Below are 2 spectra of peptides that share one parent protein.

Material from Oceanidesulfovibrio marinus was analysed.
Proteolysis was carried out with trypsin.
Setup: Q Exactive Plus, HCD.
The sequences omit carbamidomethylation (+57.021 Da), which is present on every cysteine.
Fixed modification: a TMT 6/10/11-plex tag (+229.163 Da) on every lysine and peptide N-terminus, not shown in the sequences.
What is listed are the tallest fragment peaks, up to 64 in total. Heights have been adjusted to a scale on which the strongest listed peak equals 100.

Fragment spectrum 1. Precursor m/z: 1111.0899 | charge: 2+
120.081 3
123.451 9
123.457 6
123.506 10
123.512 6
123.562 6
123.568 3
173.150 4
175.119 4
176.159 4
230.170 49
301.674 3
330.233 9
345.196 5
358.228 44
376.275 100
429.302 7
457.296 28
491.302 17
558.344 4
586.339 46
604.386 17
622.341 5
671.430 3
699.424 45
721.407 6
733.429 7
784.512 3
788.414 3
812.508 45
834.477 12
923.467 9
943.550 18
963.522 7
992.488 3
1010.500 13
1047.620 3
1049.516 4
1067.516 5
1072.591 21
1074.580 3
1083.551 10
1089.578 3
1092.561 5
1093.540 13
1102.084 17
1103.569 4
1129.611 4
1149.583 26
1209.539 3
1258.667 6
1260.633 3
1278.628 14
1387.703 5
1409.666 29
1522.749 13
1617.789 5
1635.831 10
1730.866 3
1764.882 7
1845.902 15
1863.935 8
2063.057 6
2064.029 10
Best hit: QVELIMEGEETELDK, confident, 99%
Ion assignments:
* 230.170 = cleaved tag
* 330.233 = a1
* 358.228 = b1
* 376.275 = y1
* 429.302 = a2
* 457.296 = b2
* 491.302 = y2
* 558.344 = a3
* 586.339 = b3
* 604.386 = y3
* 671.430 = a4
* 699.424 = b4
* 733.429 = y4
* 784.512 = a5
* 812.508 = b5
* 834.477 = y5
* 923.467 = y14-H2O²⁺
* 943.550 = b6
* 963.522 = y6
* 1072.591 = b7
* 1092.561 = y7
* 1102.084 = precursor-H2O²⁺
* 1129.611 = b8
* 1149.583 = y8
* 1278.628 = y9
* 1387.703 = b10
* 1409.666 = y10
* 1522.749 = y11
* 1617.789 = b12
* 1635.831 = y12
* 1730.866 = b13
* 1764.882 = y13
* 1845.902 = b14
* 1863.935 = y14

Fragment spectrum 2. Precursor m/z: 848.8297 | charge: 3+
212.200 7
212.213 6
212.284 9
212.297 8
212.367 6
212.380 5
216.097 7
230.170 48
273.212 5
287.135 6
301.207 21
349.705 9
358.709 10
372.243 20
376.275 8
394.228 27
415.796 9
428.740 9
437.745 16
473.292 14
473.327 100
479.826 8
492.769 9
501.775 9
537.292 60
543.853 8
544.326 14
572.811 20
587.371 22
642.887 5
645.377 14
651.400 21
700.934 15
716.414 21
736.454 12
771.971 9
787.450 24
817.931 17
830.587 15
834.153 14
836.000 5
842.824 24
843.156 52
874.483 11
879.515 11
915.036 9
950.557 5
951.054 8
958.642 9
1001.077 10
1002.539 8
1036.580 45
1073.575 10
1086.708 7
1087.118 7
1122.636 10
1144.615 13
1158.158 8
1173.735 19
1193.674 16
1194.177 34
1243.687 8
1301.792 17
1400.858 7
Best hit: AATATAASQAAVQSQQKPK, confident, 99%
Ion assignments:
* 216.097 = SQ internal
* 230.170 = cleaved tag
* 273.212 = a1
* 287.135 = ASQ internal
* 301.207 = b1
* 372.243 = b2
* 376.275 = y1
* 415.796 = y3²⁺
* 473.292 = b3
* 473.327 = y2
* 479.826 = y4²⁺
* 543.853 = y5²⁺
* 544.326 = b4
* 587.371 = y6²⁺
* 642.887 = y7-NH3²⁺
* 645.377 = b5
* 651.400 = y7²⁺
* 700.934 = y8²⁺
* 716.414 = b6
* 736.454 = y9²⁺
* 771.971 = y10²⁺
* 787.450 = b7
* 830.587 = y3
* 836.000 = y11²⁺
* 842.824 = precursor-H2O³⁺
* 843.156 = precursor-NH3³⁺
* 874.483 = b8
* 879.515 = y12²⁺
* 915.036 = y13²⁺
* 950.557 = y14²⁺
* 951.054 = y14²⁺ isotope
* 958.642 = y4
* 1001.077 = y15²⁺
* 1002.539 = b9
* 1036.580 = b17²⁺
* 1073.575 = b10
* 1086.708 = y5
* 1087.118 = y17²⁺
* 1122.636 = y18²⁺
* 1144.615 = b11
* 1173.735 = y6
* 1243.687 = b12
* 1301.792 = y7
* 1400.858 = y8

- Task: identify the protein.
  Chemotaxis protein CheA (E8L03_05850, A0ABX6ND03).

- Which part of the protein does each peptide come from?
  AATATAASQAAVQSQQKPK (573-591), QVELIMEGEETELDK (690-704).

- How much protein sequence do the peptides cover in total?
  Together they cover 34 out of 991 residues (3%).